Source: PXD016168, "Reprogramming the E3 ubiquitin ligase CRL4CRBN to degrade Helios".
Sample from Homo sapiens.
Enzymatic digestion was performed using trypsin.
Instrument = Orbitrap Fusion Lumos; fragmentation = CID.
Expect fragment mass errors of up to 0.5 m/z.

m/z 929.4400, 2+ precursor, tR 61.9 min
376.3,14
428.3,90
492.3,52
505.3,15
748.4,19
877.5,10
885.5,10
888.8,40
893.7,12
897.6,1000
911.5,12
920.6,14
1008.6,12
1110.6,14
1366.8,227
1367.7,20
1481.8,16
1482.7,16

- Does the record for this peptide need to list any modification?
  Yes. To report: a TMT 6/10/11-plex tag on the N-terminus, oxidation on M1 and a TMT 6/10/11-plex tag on K11.

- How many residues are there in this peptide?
  The peptide is 11 residues long.

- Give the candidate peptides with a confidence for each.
  1. [+229.1629]-M[+15.9949]DPNFMENEEK[+229.1629] (prob. 0.99)

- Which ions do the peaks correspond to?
  y1 376.3, b2 492.3, y4 748.4, b7 1110.6, y9 1366.8, y9 isotope 1367.7, b10 1482.7

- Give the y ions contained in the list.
  y1, y4 and y9.

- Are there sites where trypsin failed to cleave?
  There are none.

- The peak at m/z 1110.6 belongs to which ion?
  The ion b7 accounts for m/z 1110.6: the first 7 residues (MDPNFME), charge 1+.

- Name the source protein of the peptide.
  Pre-mRNA-splicing factor CWC22 homolog (CWC22, Q9HCG8), residues 387 to 397.